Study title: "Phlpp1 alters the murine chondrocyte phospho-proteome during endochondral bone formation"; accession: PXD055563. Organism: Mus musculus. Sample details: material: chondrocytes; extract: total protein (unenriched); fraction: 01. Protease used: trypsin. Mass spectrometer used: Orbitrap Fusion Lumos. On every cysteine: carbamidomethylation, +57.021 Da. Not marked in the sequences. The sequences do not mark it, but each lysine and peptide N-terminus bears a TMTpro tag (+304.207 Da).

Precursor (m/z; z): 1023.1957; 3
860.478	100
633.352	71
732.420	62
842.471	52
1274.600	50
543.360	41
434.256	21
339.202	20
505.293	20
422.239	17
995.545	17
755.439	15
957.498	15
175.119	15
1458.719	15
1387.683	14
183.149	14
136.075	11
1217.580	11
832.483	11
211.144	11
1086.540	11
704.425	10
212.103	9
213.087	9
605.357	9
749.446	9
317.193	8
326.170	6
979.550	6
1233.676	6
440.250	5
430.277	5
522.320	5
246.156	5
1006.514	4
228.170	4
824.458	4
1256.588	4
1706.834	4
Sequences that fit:
  EAQVQYPLQTFAIGMEDSPDLLAAR | 0.99
Modified residues: only the fixed ones
Bond coverage: 20 of 24
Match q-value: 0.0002
Protein: Asparagine synthetase [glutamine-hydrolyzing] (Asns, Q61024)
Protein positions: 276-300
Protein's organism: Mus musculus
Measured neutral mass: 3066.565 Da
Order not shown by the fragments: Y6-L8, T10-F11, P19-D20
Peak assignments: 860.478 -> b5, 633.352 -> b3, 732.420 -> b4, 842.471 -> y8, 1274.600 -> y12, 543.360 -> y5, 434.256 -> b1, 339.202 -> internal PLQ, 505.293 -> b2, 755.439 -> y7, 957.498 -> y9, 175.119 -> y1, 1458.719 -> y14, 1387.683 -> y13, 183.149 -> internal PL-CO, 136.075 -> immonium Y, 1217.580 -> y11, 832.483 -> a5, 211.144 -> internal PL, 1086.540 -> y10, 704.425 -> a4, 213.087 -> internal PD, 605.357 -> a3, 317.193 -> y3, 326.170 -> internal PDL, 1233.676 -> b8, 440.250 -> internal PLQT, 430.277 -> y4, 246.156 -> y2, 1006.514 -> b6-NH3, 824.458 -> y8-H2O, 1256.588 -> y12-H2O, 1706.834 -> y16